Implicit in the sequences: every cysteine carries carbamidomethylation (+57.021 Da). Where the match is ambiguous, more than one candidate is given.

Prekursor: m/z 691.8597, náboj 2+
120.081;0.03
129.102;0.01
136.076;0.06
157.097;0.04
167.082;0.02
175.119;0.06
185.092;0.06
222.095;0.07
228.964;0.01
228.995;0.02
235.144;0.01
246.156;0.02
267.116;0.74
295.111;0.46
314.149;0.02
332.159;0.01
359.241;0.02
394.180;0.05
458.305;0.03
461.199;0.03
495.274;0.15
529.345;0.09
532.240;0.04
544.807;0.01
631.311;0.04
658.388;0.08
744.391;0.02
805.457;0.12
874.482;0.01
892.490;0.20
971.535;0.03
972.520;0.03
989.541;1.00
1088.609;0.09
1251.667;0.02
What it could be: {"MYVPSFEAVIAR": "firm, 99%"}
Modifications: none
Calculated mass: 1381.7064 Da
Bond coverage: 11 of 11
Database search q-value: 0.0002
Residues the ladder does not order: none
Fragment assignments:
imm F: 120.081
imm Y: 136.076
PS-CO internal: 157.097
PS-H2O internal: 167.082
y1: 175.119
PS internal: 185.092
y2: 246.156
a2: 267.116
b2: 295.111
PSF-H2O internal: 314.149
PSF internal: 332.159
y3: 359.241
b3: 394.180
y4: 458.305
PSFE internal: 461.199
y9²⁺: 495.274
y5: 529.345
PSFEA internal: 532.240
y10²⁺: 544.807
PSFEAV internal: 631.311
y6: 658.388
y7: 805.457
y8-H2O: 874.482
y8: 892.490
y9-H2O: 971.535
y9-NH3: 972.520
y9: 989.541
y10: 1088.609
y11: 1251.667

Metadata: Conditions of this sample: organism: Metallosphaera javensis; material: whole cells; treatment: none (host monoculture). Digestion protease: trypsin. Which instrument and fragmentation? Orbitrap Exploris 480 and HCD.